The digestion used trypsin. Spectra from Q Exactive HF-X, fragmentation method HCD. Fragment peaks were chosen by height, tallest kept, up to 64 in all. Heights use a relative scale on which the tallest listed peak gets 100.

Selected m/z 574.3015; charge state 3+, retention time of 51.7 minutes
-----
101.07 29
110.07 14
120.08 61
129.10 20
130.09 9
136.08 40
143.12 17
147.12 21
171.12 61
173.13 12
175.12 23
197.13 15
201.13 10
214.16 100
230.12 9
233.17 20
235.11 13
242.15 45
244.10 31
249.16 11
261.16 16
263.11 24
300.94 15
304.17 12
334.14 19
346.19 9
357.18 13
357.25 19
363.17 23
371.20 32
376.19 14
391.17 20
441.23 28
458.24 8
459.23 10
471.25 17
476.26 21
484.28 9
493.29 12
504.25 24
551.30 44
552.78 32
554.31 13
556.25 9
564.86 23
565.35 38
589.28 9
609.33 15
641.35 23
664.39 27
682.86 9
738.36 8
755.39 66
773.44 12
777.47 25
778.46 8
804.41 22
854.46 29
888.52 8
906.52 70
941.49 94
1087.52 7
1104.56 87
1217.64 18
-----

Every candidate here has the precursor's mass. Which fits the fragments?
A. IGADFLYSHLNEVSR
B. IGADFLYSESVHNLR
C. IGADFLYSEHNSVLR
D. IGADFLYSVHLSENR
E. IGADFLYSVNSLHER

IGADFLYSVNSLHER (E).

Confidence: 99%
Peak annotations:
110.07	immonium H
120.08	immonium F
136.08	immonium Y
143.12	a2
171.12	b2
173.13	internal SL-CO
175.12	y1
201.13	internal SL
214.16	a3
233.17	internal FL-CO
235.11	internal DF-CO
242.15	b3
244.10	internal GAD
261.16	internal FL
263.11	internal DF
304.17	y2
334.14	internal ADF
357.18	b4
376.19	internal DFL
391.17	internal GADF
441.23	y3
471.25	y8++
476.26	a5
504.25	b5
552.78	y9++
554.31	y4
609.33	y10++
641.35	y5
682.86	y11++
738.36	y6-NH3
755.39	y6
804.41	y14++
854.46	y7
941.49	y8
1104.56	y9
1217.64	y10